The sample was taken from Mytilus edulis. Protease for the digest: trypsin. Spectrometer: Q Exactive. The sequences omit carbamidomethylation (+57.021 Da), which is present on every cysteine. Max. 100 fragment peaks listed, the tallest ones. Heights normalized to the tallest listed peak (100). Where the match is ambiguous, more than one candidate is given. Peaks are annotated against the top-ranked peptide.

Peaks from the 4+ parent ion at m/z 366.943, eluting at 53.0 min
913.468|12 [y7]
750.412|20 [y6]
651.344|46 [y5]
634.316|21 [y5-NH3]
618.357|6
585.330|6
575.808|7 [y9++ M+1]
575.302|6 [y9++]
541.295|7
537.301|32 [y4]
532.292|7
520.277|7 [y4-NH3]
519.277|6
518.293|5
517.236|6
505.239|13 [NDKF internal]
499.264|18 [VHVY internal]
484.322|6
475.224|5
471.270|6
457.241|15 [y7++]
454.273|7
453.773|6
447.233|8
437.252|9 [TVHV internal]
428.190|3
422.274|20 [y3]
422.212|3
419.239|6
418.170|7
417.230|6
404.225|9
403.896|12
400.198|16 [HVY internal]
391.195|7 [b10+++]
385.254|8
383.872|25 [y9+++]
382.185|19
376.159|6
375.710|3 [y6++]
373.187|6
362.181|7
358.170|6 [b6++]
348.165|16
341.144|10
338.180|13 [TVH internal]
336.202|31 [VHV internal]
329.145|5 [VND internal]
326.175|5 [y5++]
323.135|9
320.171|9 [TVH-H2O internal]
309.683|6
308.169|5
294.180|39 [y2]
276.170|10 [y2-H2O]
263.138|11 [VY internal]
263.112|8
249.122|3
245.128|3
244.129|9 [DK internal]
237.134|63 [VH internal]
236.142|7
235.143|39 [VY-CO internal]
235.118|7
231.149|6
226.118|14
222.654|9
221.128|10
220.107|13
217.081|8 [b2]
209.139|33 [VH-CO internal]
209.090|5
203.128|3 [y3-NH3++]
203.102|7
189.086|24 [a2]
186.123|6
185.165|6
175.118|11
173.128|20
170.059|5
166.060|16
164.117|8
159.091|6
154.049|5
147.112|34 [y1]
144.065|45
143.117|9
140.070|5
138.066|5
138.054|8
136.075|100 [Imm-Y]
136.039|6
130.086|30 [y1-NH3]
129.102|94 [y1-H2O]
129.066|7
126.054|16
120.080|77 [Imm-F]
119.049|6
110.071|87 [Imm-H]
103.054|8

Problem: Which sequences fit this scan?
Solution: DTVHVYVNDKFK 99%

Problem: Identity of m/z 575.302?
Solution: m/z 575.302 is labelled y9++, which refers to the last 9 residues (HVYVNDKFK), charge 2+.

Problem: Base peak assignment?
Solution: The peak at m/z 136.075 is Imm-Y: the immonium ion of tyrosine.

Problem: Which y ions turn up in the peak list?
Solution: y1, y2, y3, y4, y5, y6, y7 and y9.

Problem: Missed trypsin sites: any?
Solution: 1 (after K10).